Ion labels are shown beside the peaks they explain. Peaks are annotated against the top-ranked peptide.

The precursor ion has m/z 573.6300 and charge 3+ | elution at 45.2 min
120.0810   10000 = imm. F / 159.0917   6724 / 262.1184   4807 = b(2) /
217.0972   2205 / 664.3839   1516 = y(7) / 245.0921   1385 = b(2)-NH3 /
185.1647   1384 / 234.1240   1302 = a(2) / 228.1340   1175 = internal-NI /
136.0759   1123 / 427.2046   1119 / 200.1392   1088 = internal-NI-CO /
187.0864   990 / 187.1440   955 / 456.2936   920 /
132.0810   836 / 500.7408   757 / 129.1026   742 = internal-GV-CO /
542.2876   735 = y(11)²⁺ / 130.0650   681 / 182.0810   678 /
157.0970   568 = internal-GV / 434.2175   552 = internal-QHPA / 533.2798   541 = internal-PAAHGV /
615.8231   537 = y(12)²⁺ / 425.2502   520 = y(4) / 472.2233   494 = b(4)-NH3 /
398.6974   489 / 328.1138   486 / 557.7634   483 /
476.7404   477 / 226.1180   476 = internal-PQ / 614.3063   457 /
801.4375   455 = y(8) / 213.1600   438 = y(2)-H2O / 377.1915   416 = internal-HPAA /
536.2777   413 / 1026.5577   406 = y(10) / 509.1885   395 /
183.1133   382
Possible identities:
* FNINFGPQHPAAHGVL [fairly confident, 90%]
Chemical formula: C80H115N23O20 | Theoretical neutral mass: 1717.8689 Da | Error: -0.4 ppm | Backbone bonds with an ion: 7 of 15 | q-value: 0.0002 | Source protein: NADH-quinone oxidoreductase subunit D (nuoD, Q9A6X4) | Protein positions: 13-28 | Organism: Caulobacter vibrioides | Measured neutral mass: 1717.868 Da | Residues whose order the peaks leave open: F1-N2, I3-N4, P7-Q8, P10-A12, H13-L16

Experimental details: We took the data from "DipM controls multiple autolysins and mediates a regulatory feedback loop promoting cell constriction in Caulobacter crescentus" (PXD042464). Biological source: Caulobacter vibrioides. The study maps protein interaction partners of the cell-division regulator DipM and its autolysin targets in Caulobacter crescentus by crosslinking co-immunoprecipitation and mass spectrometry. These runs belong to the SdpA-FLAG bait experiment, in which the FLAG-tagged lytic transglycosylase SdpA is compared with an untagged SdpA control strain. The sample: strain: NA1000 derivative; material: cells; extract: anti-FLAG co-immunoprecipitation after formaldehyde crosslinking. The digest was prepared with trypsin. Run on Q Exactive Plus, fragmented with HCD.